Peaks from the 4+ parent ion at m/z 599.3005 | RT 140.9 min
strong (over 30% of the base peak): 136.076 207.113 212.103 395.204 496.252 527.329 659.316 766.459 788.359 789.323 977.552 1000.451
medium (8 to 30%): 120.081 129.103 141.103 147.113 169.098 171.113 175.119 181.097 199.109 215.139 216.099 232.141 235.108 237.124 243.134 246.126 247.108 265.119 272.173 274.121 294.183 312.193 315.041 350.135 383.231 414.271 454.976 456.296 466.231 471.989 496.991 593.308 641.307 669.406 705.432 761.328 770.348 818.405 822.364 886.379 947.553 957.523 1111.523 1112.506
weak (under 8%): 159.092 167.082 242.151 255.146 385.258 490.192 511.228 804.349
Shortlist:
- C[Carbamidomethyl]LDRDEPPKPTLALEYTYGR (99%)
PTMs: carbamidomethylation on C1 | Chemical formula: C105H164N28O34S | Theoretical neutral mass: 2393.1685 Da | Explained intensity: 55% | Backbone bonds with an ion: 10 of 19 | Protein's organism: Homo sapiens | Precursor neutral mass: 2393.173 Da | Order not shown by the fragments: C1-L2, D3-E6, P8-K9, P10-L14
Identified fragments: 136.08: imm Y, 171.11: int. PT-CO, 175.12: y1, 181.10: int. PT-H2O, 199.11: int. PT, 215.14: int. TL, 232.14: y2, 237.12: int. YT-CO, 243.13: int. LE, 246.13: a2, 247.11: int. YT-H2O, 265.12: int. YT, 274.12: b2, 294.18: int. PTL-H2O, 312.19: int. PTL, 383.23: int. PTLA, 395.20: y3, 496.25: y4, 641.31: y5-H2O, 659.32: y5, 761.33: a6, 770.35: y6-H2O, 788.36: y6, 789.32: b6, 886.38: b7, 1111.52: b9

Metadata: The sample was taken from Homo sapiens. Recorded for this sample: strain: HEK293T; material: cells; method: Q Exactive, data-dependent MS/MS. Proteins were subjected to digestion with trypsin. The fragmentation method was HCD.